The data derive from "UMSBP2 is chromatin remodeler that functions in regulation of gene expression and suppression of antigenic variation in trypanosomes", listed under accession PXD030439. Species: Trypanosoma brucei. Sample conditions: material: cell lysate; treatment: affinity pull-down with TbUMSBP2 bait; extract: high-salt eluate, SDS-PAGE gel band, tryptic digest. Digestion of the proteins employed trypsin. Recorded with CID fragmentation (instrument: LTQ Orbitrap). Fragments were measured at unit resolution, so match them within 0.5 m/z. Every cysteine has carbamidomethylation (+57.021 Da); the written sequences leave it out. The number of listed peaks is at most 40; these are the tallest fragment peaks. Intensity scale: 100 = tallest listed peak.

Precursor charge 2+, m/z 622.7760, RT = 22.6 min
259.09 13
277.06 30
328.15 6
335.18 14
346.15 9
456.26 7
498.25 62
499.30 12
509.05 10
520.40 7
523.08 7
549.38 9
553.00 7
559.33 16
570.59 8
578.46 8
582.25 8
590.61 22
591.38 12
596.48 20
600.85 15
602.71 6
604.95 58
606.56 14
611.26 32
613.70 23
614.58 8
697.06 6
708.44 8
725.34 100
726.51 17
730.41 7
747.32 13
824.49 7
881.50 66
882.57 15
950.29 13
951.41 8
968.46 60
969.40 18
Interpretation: M[+15.9949]ESGVNLYCR
Confidence: very high, 99%
Modifications: oxidation on M1
Monoisotopic mass: 1243.5325 Da
Error: +3.9 ppm
Bond coverage: 8 of 9
Taxon: Trypanosoma brucei
Neutral mass: 1243.537 Da
Order not fixed by the main ion series: C9-R10
Annotation:
259.09 b2-H2O
277.06 b2
335.18 y2
346.15 b3-H2O
498.25 y3
499.30 y3 isotope
520.40 b5
549.38 y9++
611.26 y4
613.70 precursor-H2O++
708.44 y5-NH3
725.34 y5
726.51 y5 isotope
730.41 b7-NH3
747.32 b7
824.49 y6
881.50 y7
882.57 y7 isotope
968.46 y8
969.40 y8 isotope